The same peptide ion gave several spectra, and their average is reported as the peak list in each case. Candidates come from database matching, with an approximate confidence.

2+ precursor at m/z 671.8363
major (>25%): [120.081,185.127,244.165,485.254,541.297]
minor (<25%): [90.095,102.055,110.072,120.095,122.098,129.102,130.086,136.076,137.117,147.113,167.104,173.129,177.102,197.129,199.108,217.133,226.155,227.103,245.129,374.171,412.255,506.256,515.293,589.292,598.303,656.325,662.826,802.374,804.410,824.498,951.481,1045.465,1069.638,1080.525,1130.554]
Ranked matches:
- FPEFR(+10.01)DENIR(+10.01) | 99%
Calculated monoisotopic mass: 1341.6580 Da | Source protein: ATP-dependent 6-phosphofructokinase isozyme 1 (pfkA, P0A796) | Position in protein: 74-83
Annotated peaks:
- 102.055: imm E
- 120.081: imm F
- 185.127: y1
- 199.108: internal-PE-CO
- 217.133: a2
- 227.103: internal-PE
- 245.129: b2
- 374.171: b3
- 412.255: y3
- 485.254: y7^2
- 541.297: y4
- 589.292: y9-H2O^2
- 598.303: y9^2
- 656.325: y5
- 662.826: parent-H2O^2
- 802.374: b6
- 1045.465: b8
- 1080.525: y8-H2O

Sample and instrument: Organism: Escherichia coli. The spectra were recorded with HCD fragmentation.